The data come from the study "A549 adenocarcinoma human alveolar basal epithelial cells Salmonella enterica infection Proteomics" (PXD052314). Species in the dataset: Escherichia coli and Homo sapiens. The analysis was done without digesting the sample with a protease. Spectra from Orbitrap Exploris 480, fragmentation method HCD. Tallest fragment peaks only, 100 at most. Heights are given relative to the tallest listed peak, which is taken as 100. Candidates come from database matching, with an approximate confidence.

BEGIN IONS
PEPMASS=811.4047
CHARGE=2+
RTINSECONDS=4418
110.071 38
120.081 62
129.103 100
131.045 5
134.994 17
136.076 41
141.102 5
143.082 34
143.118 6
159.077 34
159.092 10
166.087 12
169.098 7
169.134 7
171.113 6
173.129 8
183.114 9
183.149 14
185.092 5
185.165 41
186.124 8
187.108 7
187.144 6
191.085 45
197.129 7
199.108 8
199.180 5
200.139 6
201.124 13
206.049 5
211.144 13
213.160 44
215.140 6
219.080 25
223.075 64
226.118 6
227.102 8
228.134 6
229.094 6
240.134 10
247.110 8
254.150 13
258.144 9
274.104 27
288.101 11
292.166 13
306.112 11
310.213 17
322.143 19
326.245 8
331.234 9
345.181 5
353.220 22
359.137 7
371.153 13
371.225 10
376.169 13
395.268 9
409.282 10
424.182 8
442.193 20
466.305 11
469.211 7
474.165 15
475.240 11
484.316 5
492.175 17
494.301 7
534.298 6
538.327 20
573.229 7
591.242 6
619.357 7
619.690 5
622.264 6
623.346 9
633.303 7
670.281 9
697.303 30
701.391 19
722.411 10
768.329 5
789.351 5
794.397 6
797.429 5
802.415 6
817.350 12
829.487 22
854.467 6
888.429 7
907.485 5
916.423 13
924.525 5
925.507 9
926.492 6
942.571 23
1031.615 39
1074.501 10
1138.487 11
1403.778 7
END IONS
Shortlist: {"VIISAPSADAPMFVM[Oxidation]G": "very strong"}
PTMs: oxidation on M15 | Chemical formula: C72H116N16O22S2 | Matched intensity: 32% | Cleavages seen: 8 of 15 | Taxon: Homo sapiens | Neutral mass: 1620.795 Da | Stretches of unproven order: V1-I2, S4-A5, P6-D9, P11-M12, M15-G16
Fragment matches:
120.08	imm F
159.08	y2-CH4SO
185.17	a2
213.16	b2
223.08	y2
258.14	y3-CH4SO
274.10	internal SAD
322.14	y3
326.25	b3
376.17	internal PMF
395.27	b4-H2O
442.19	internal PSADA
466.31	b5-H2O
469.21	y4
475.24	internal PMFV
484.32	b5
697.30	y6
768.33	y7
854.47	b9
907.49	b10-H2O
925.51	b10
1074.50	y11-CH4SO
1138.49	y11
Another precursor seems to contribute: SMSADVPLVVEYKIA, 2+, precursor 811.43. Ions: b2 219.08, b3 306.11, y3 331.23, b5 492.18, y4 494.30, b6 591.24, y6 722.41, y9 1031.62, y13 1403.78